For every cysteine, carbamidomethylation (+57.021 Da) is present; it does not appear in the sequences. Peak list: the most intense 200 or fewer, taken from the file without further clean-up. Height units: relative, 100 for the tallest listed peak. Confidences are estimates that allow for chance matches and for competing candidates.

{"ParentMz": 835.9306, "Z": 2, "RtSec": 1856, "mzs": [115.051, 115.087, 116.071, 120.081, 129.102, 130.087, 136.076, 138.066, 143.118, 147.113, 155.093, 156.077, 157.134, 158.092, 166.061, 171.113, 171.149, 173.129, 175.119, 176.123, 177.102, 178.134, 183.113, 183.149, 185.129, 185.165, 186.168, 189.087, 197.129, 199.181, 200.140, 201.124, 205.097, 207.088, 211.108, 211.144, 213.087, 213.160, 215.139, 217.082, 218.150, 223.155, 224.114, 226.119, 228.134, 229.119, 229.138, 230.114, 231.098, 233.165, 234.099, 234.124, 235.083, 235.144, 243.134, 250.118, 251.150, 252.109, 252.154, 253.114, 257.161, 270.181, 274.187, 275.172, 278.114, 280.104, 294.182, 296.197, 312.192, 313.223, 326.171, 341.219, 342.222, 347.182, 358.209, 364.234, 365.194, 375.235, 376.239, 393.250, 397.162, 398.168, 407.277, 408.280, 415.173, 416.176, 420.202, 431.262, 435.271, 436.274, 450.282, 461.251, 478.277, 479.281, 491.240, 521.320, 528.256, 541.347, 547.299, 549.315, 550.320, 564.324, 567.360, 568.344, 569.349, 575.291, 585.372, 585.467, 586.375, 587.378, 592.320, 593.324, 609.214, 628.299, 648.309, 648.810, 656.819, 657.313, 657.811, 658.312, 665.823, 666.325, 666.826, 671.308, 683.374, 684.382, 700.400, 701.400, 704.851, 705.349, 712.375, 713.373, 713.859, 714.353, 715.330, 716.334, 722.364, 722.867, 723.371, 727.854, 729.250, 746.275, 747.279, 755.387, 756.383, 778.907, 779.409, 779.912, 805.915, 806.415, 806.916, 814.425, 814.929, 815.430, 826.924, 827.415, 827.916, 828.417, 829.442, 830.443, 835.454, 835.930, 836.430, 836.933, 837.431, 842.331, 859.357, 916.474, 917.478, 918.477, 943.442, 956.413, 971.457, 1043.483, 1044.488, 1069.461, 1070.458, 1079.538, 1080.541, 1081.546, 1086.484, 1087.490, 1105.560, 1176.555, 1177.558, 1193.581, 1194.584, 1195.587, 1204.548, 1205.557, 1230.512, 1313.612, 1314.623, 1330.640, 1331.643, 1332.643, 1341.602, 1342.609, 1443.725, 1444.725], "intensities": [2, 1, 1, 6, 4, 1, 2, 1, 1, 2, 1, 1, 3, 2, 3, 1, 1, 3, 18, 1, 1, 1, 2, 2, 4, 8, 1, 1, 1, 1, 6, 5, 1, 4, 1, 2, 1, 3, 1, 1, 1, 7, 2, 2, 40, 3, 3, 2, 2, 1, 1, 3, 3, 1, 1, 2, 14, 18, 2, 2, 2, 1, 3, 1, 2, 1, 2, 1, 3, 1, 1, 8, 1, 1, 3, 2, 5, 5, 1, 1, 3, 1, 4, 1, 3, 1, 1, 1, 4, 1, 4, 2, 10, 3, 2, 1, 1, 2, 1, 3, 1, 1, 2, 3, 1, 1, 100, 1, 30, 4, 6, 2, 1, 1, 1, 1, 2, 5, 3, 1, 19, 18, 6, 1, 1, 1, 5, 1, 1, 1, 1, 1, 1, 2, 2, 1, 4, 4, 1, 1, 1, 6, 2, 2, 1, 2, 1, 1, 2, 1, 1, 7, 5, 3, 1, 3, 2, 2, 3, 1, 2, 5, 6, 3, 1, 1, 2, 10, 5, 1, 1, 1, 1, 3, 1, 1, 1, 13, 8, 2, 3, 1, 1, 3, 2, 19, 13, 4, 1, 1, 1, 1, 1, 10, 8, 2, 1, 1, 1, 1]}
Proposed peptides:
* (+43.01)-AILHNYSEDPITVR: fairly high, 90%
PTMs: carbamylation on the N-terminus
Chemical formula: C73H115N21O24
Calculated monoisotopic mass: 1669.8424 Da
Mass error: +2.5 ppm
Share of listed intensity explained: 77%
Cleavages seen: 12 of 13
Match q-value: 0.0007
Order not fixed by the main ion series: P10-I11
Peak assignments: 175.119 [y1 +R] | 274.187 [y2 +V] | 375.235 [y3 +T] | 585.372 [y5 +PI] | 700.400 [y6 +D] | 829.442 [y7 +E] | 916.474 [y8 +S] | 1079.538 [y9 +Y] | 1193.581 [y10 +N] | 1330.640 [y11 +H] | 665.823 [y11^2] | 1443.725 [y12 +L] | 722.364 [y12^2] | 778.907 [y13^2 +I] | 115.051 [b1 +(+43.01)-A] | 228.134 [b2 +I] | 341.219 [b3 +L] | 478.277 [b4 +H] | 592.320 [b5 +N] | 755.387 [b6 +Y] | 971.457 [b8 +SE] | 1086.484 [b9 +D] | 158.092 [y1-NH3] | 257.161 [y2-NH3] | 358.209 [y3-NH3] | 567.360 [y5-H2O] | 568.344 [y5-NH3] | 683.374 [y6-NH3] | 1176.555 [y10-NH3] | 1313.612 [y11-NH3] | 656.819 [y11-H2O^2] | 657.313 [y11-NH3^2] | 713.859 [y12-NH3^2] | 575.291 [b5-NH3] | 1069.461 [b9-NH3] | 200.140 [a2] | 313.223 [a3] | 450.282 [a4] | 564.324 [a5] | 826.924 [precursor-H2O^2] | 827.415 [precursor-NH3^2] | 835.930 [precursor^2] | 173.129 [internal TV-CO] | 183.113 [internal TV-H2O] | 183.149 [internal PI-CO] | 189.087 [internal SE-CO] | 197.129 [internal IT-H2O] | 201.124 [internal TV] | 211.144 [internal PI] | 213.087 [internal DP] | 215.139 [internal IT] | 217.082 [internal SE] | 223.155 [internal LH-CO] | 224.114 [internal HN-CO] | 250.118 [internal NY-CO] | 251.150 [internal LH] | 252.109 [internal HN] | 278.114 [internal NY] | 294.182 [internal PIT-H2O] | 312.192 [internal PIT] | 326.171 [internal DPI] | 364.234 [internal ILH] | 365.194 [internal LHN] | 415.173 [internal HNY] | 528.256 [internal LHNY] | 136.076 [imm. Y] | 176.123 [y1 isotope] | 229.138 [b2 isotope] | 252.154 [internal LH isotope] | 253.114 [internal HN isotope] | 342.222 [b3 isotope] | 376.239 [y3 isotope] | 416.176 [internal HNY isotope] | 479.281 [b4 isotope] | 569.349 [y5-NH3 isotope] | 586.375 [y5 isotope] | 587.378 [y5 2nd isotope] | 593.324 [b5 isotope] | 657.811 [y11-NH3^2 isotope] | 658.312 [y11-NH3^2 2nd isotope] | 666.325 [y11^2 isotope] | 666.826 [y11^2 2nd isotope] | 701.400 [y6 isotope] | 722.867 [y12^2 isotope] | 723.371 [y12^2 2nd isotope] | 779.409 [y13^2 isotope] | 779.912 [y13^2 2nd isotope] | 827.916 [precursor-NH3^2 isotope] | 828.417 [precursor-NH3^2 2nd isotope] | 830.443 [y7 isotope] | 836.430 [precursor^2 isotope] | 836.933 [precursor^2 2nd isotope] | 837.431 [precursor^2 3rd isotope] | 917.478 [y8 isotope] | 918.477 [y8 2nd isotope] | 1070.458 [b9-NH3 isotope] | 1080.541 [y9 isotope] | 1081.546 [y9 2nd isotope] | 1087.490 [b9 isotope] | 1177.558 [y10-NH3 isotope] | 1194.584 [y10 isotope] | 1195.587 [y10 2nd isotope] | 1314.623 [y11-NH3 isotope] | 1331.643 [y11 isotope] | 1332.643 [y11 2nd isotope] | 1444.725 [y12 isotope]

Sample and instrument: Proteins were cut into peptides with trypsin. Run on Q Exactive, fragmented with HCD.